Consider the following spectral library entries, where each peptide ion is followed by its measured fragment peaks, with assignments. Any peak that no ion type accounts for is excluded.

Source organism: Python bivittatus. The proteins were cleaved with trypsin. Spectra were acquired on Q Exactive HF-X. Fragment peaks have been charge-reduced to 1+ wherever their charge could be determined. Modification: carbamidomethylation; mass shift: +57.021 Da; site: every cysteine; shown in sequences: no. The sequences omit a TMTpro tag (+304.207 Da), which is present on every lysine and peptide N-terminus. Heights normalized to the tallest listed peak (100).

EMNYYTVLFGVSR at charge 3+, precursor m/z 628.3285
120.081 → 5 = F immonium
136.076 → 100 = Y immonium
158.092 → 4 = y1-NH3
173.129 → 5 = internal-TV-CO
175.119 → 11 = y1
201.123 → 4 = internal-TV
205.097 → 2 = internal-FG
233.165 → 3 = internal-LF-CO
245.124 → 8 = y2-NH3
247.108 → 6 = internal-YT-H2O
261.160 → 2 = internal-LF
262.151 → 3 = y2
265.118 → 3 = internal-YT
318.181 → 6 = internal-LFG
361.220 → 3 = y3
401.214 → 2 = y4-NH3
418.241 → 20 = y4
434.257 → 18 = b1
548.283 → 3 = y5-NH3
565.309 → 38 = y5
651.346 → 7 = a3
678.393 → 33 = y6
679.341 → 67 = b3
777.462 → 17 = y7
814.409 → 14 = a4
842.404 → 46 = b4
878.510 → 30 = y8
1005.469 → 6 = b5
1023.562 → 3 = y9-H2O
1041.573 → 8 = y9
1088.504 → 18 = b6-H2O
1106.515 → 7 = b6
Confidence in the match: very high, 99%

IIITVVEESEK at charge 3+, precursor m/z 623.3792
201.123 → 7 = internal-TV
229.118 → 12 = internal-VE
241.082 → 5 = internal-EE-H2O
259.092 → 5 = internal-EE
305.214 → 9 = intact tag
390.304 → 6 = a1
418.298 → 54 = b1
451.320 → 55 = y1
531.382 → 39 = b2
562.352 → 10 = y2-H2O
580.362 → 25 = y2
644.466 → 34 = b3
667.394 → 40 = y3
727.503 → 100 = b4-H2O
745.514 → 67 = b4
778.424 → 7 = y4-H2O
796.437 → 18 = y4
826.571 → 43 = b5-H2O
844.582 → 35 = b5
907.470 → 5 = y5-H2O
925.479 → 6 = y5
943.649 → 4 = b6
1024.546 → 5 = y6
Confidence in the match: very high, 99%

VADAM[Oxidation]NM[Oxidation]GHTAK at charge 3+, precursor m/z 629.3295
110.072 → 77 = H immonium
167.093 → 14 = internal-GH-CO
195.088 → 13 = internal-GH
239.114 → 23 = internal-HT
305.214 → 24 = intact tag
371.730 → 19 = y4-H2O++
376.287 → 16 = a1
380.735 → 18 = y4++
400.240 → 12 = y5-H2O++
404.283 → 32 = b1
451.320 → 77 = y1
475.320 → 12 = b2
522.357 → 80 = y2
590.347 → 53 = b3
623.404 → 100 = y3
661.385 → 40 = b4
744.424 → 17 = b5-CH4SO
760.462 → 12 = y4
808.419 → 11 = b5
817.484 → 24 = y5
858.463 → 16 = b6-CH4SO
922.460 → 11 = b6
1418.705 → 13 = y11-CH4SO
Confidence in the match: very high, 99%

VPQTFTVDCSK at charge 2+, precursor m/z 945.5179
226.119 → 6 = internal-PQ
305.215 → 24 = intact tag
327.167 → 4 = internal-PQT
376.288 → 39 = a1
404.283 → 100 = b1
451.321 → 11 = y1
474.235 → 3 = internal-PQTF
538.352 → 7 = y2
629.395 → 4 = b3
698.383 → 21 = y3
813.411 → 20 = y4
912.479 → 4 = y5
978.558 → 3 = b6
1013.527 → 11 = y6
1077.630 → 2 = b7
1160.596 → 10 = y7
1192.652 → 3 = b8
1261.645 → 9 = y8
1486.756 → 5 = y10
Confidence in the match: very high, 99%